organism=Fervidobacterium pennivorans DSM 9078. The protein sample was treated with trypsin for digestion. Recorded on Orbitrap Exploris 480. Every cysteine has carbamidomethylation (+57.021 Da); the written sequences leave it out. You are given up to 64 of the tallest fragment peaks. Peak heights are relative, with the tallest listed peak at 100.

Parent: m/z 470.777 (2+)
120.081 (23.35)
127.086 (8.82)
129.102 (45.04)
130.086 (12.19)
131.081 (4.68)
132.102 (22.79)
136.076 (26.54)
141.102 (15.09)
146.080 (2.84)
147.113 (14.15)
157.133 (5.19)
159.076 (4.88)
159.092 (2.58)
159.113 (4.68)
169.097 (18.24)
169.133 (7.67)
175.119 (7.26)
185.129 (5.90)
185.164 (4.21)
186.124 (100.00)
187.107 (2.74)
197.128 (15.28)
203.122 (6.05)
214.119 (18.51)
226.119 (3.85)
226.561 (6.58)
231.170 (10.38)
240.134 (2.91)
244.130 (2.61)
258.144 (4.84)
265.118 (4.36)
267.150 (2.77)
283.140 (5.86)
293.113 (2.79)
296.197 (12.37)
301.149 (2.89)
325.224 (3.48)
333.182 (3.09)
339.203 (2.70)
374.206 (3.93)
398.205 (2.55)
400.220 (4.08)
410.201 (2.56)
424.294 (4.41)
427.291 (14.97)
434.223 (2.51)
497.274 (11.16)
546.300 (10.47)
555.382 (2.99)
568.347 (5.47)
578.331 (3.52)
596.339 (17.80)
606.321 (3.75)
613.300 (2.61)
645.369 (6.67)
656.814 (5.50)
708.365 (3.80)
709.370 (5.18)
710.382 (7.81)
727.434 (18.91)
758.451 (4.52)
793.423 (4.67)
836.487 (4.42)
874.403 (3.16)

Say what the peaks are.
132.10 (y1+), 231.17 (y2+), 427.29 (y4+), 555.38 (y5+), 727.43 (y7+), 214.12 (b2+), 710.38 (b7+), 186.12 (a2+), 296.20 (internal-PVV), 301.15 (internal-GDK), 325.22 (internal-KPV), 398.21 (internal-GDKP), 400.22 (internal-VGDK), 424.29 (internal-KPVV)

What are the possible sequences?
NVGDKPVVL
Certainty: probable, 95%

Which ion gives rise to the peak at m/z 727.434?
You are looking at y7+ at m/z 727.434, which corresponds to the last 7 residues (GDKPVVL), charge 1+.

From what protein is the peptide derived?
Apolipoprotein N-acyltransferase (lnt, H9UA45), residues 216 to 224.